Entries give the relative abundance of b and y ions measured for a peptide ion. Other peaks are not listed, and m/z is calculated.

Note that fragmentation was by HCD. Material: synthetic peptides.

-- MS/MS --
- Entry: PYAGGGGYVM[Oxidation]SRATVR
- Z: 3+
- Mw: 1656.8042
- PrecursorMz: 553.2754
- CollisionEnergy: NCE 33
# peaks
peak(175.119, 18) y1
peak(261.123, 39) b2
peak(274.187, 1) y2
peak(332.160, 12) b3
peak(389.182, 1) b4
peak(446.272, 1) y4
peak(578.301, 5) y10^2+
peak(606.811, 5) y11^2+
peak(635.322, 11) y12^2+
peak(642.296, 2) b13^2+
peak(663.833, 48) y13^2+
peak(699.351, 100) y14^2+
peak(780.883, 43) y15^2+

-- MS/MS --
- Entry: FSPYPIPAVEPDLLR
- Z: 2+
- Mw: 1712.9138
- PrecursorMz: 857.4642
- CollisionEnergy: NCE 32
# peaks
peak(175.119, 2) y1
peak(235.108, 2) b2
peak(288.203, 1) y2
peak(332.160, 3) b3
peak(401.287, 8) y3
peak(495.224, 3) b4
peak(505.287, 33) y9^2+
peak(561.830, 1) y10^2+
peak(592.277, 1) b5
peak(610.356, 1) y11^2+
peak(613.367, 15) y5
peak(691.888, 2) y12^2+
peak(705.361, 2) b6
peak(740.414, 2) y13^2+
peak(742.409, 6) y6
peak(783.930, 1) y14^2+
peak(841.478, 7) y7
peak(912.515, 6) y8
peak(1009.568, 100) y9
peak(1122.652, 6) y10
peak(1219.704, 71) y11
peak(1382.768, 6) y12
peak(1479.821, 3) y13

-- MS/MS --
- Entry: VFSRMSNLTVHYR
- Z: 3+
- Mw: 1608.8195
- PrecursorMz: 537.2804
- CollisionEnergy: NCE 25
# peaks
peak(175.119, 11) y1
peak(238.124, 24) y3^2+
peak(247.144, 15) b2
peak(287.658, 17) y4^2+
peak(338.182, 38) y2
peak(394.724, 6) y6^2+
peak(411.700, 13) b7^2+
peak(451.746, 10) y7^2+
peak(468.242, 14) b8^2+
peak(475.241, 70) y3
peak(518.766, 17) b9^2+
peak(574.310, 80) y4
peak(636.830, 12) b11^2+
peak(675.357, 87) y5
peak(682.349, 100) y11^2+
peak(708.350, 4) b6
peak(755.883, 94) y12^2+
peak(788.441, 5) y6
peak(822.393, 55) b7
peak(935.477, 27) b8
peak(1036.524, 18) b9

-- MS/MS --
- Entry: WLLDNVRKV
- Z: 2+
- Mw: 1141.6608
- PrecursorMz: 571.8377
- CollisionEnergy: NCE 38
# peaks
peak(118.086, 3) y1
peak(246.181, 4) y2
peak(300.171, 15) b2
peak(402.282, 9) y3
peak(413.255, 2) b3
peak(422.256, 3) y7^2+
peak(501.351, 6) y4
peak(615.394, 50) y5
peak(730.421, 46) y6
peak(843.505, 100) y7
peak(956.589, 37) y8

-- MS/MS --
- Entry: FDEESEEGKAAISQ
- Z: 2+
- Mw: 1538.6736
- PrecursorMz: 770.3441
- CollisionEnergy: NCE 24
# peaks
peak(147.076, 30) y1
peak(234.108, 100) y2
peak(263.103, 16) b2
peak(347.193, 11) y3
peak(392.145, 15) b3
peak(418.230, 3) y4
peak(489.267, 4) y5
peak(521.188, 14) b4
peak(561.733, 2) b10^2+
peak(597.251, 5) b11^2+
peak(608.220, 5) b5
peak(617.362, 4) y6
peak(639.296, 3) y12^2+
peak(653.794, 3) b12^2+
peak(674.383, 23) y7
peak(696.810, 1) y13^2+
peak(697.310, 4) b13^2+
peak(737.262, 6) b6
peak(803.426, 16) y8
peak(866.305, 8) b7
peak(923.326, 3) b8
peak(932.468, 11) y9
peak(1019.500, 28) y10
peak(1051.422, 4) b9
peak(1122.459, 7) b10
peak(1148.543, 9) y11
peak(1193.496, 24) b11
peak(1277.586, 4) y12
peak(1306.580, 53) b12
peak(1392.613, 2) y13
peak(1393.612, 13) b13

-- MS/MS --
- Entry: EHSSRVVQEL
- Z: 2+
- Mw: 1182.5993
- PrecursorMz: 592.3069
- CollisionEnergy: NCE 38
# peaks
peak(132.102, 20) y1
peak(267.109, 53) b2
peak(299.141, 6) b5^2+
peak(389.203, 10) y3
peak(462.238, 8) b8^2+
peak(527.786, 7) y9^2+
peak(597.274, 13) b5
peak(696.342, 6) b6
peak(795.411, 14) b7
peak(830.473, 14) y7
peak(917.505, 100) y8
peak(923.469, 8) b8

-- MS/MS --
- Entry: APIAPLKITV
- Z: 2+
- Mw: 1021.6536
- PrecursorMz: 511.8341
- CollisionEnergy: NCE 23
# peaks
peak(118.086, 7) y1
peak(169.097, 32) b2
peak(219.134, 20) y2
peak(282.181, 44) b3
peak(332.218, 2) y3
peak(335.729, 15) y6^2+
peak(346.229, 1) b7^2+
peak(353.218, 69) b4
peak(371.247, 1) y7^2+
peak(402.771, 2) b8^2+
peak(427.789, 3) y8^2+
peak(450.271, 1) b5
peak(453.295, 20) b9^2+
peak(460.313, 4) y4
peak(476.315, 71) y9^2+
peak(563.355, 3) b6
peak(573.397, 2) y5
peak(670.450, 100) y6
peak(691.450, 4) b7
peak(741.487, 55) y7
peak(804.534, 16) b8
peak(854.571, 27) y8
peak(905.582, 9) b9
peak(951.624, 1) y9

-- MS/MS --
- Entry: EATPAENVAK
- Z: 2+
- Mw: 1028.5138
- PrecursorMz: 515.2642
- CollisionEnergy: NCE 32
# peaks
peak(147.113, 8) y1
peak(201.087, 23) b2
peak(218.150, 8) y2
peak(302.135, 5) b3
peak(316.174, 1) y6^2+
peak(317.218, 3) y3
peak(364.701, 100) y7^2+
peak(399.187, 1) b4
peak(415.224, 12) y8^2+
peak(431.261, 8) y4
peak(470.225, 1) b5
peak(560.304, 13) y5
peak(631.341, 24) y6
peak(728.394, 68) y7
peak(829.441, 7) y8
peak(900.479, 1) y9

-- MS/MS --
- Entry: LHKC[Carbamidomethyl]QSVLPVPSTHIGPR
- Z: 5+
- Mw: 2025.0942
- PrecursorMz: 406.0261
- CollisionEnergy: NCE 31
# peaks
peak(127.087, 1) b3^3+
peak(175.119, 16) y1
peak(251.150, 28) b2
peak(272.172, 6) y2
peak(288.828, 16) y8^3+
peak(290.172, 23) y5^2+
peak(329.193, 63) y3
peak(334.171, 1) b5^2+
peak(340.696, 13) y6^2+
peak(377.687, 4) b6^2+
peak(379.245, 1) b3
peak(384.212, 24) y7^2+
peak(427.221, 30) b7^2+
peak(432.738, 100) y8^2+
peak(442.277, 54) y4
peak(483.763, 62) b8^2+
peak(532.289, 5) b9^2+
peak(539.276, 1) b4
peak(579.336, 30) y5
peak(667.334, 6) b5
peak(680.384, 29) y6
peak(680.391, 29) y13^2+
peak(754.366, 3) b6
peak(767.416, 46) y7
peak(853.435, 8) b7
peak(864.469, 4) y8

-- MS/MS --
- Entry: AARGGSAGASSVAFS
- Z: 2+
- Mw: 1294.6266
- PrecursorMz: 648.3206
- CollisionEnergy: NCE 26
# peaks
peak(106.050, 1) y1
peak(143.081, 1) b2
peak(253.118, 79) y2
peak(299.183, 2) b3
peak(324.155, 16) y3
peak(350.180, 7) b9^2+
peak(393.696, 6) b10^2+
peak(423.224, 4) y4
peak(437.212, 20) b11^2+
peak(486.746, 52) b12^2+
peak(500.258, 3) b6
peak(510.256, 2) y5
peak(522.265, 84) b13^2+
peak(571.295, 7) b7
peak(595.799, 18) b14^2+
peak(597.288, 2) y6
peak(628.316, 4) b8
peak(699.353, 15) b9
peak(725.346, 1) y8
peak(786.385, 11) b10
peak(873.417, 23) b11
peak(972.486, 53) b12
peak(1043.523, 100) b13

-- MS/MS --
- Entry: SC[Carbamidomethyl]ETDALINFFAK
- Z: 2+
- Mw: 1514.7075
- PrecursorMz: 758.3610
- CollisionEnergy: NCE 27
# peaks
peak(147.113, 10) y1
peak(218.150, 17) y2
peak(248.070, 100) b2
peak(365.218, 22) y3
peak(377.113, 40) b3
peak(478.160, 17) b4
peak(512.287, 16) y4
peak(593.187, 12) b5
peak(626.330, 58) y5
peak(634.830, 1) y11^2+
peak(664.224, 13) b6
peak(714.845, 7) y12^2+
peak(739.414, 61) y6
peak(777.308, 15) b7
peak(852.498, 46) y7
peak(890.392, 5) b8
peak(923.535, 37) y8
peak(1004.435, 1) b9
peak(1038.562, 44) y9
peak(1139.609, 62) y10
peak(1151.504, 3) b10
peak(1268.652, 54) y11
peak(1298.572, 1) b11